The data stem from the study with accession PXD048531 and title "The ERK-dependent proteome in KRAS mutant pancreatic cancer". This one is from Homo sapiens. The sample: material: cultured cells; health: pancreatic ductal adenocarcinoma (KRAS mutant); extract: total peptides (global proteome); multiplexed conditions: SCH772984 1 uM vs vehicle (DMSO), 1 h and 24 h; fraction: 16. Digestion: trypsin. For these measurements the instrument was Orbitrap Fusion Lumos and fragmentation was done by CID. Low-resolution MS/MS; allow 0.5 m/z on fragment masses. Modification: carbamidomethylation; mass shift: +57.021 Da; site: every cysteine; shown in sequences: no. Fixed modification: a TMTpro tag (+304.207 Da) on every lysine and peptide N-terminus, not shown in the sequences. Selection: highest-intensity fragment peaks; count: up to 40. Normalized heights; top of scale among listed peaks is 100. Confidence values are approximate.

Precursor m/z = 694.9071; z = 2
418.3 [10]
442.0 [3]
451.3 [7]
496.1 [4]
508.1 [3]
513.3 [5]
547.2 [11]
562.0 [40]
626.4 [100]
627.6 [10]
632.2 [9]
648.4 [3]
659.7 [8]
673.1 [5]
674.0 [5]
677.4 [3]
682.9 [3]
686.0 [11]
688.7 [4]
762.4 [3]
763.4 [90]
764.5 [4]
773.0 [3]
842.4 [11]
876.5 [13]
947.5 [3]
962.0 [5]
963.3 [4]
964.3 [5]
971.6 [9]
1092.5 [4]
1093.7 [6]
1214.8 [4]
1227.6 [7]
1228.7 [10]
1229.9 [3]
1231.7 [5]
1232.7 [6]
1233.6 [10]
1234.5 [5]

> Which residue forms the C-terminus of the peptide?
Arginine, symbol R.

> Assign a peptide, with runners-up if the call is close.
IETDLPQIR (secure)

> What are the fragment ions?
418.3,b1
513.3,y4
547.2,b2
626.4,y5
648.4,b3
686.0,parent-18(2+)
763.4,b4
764.5,b4 isotope
842.4,y7
876.5,b5
971.6,y8
1214.8,b8

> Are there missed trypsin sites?
None present.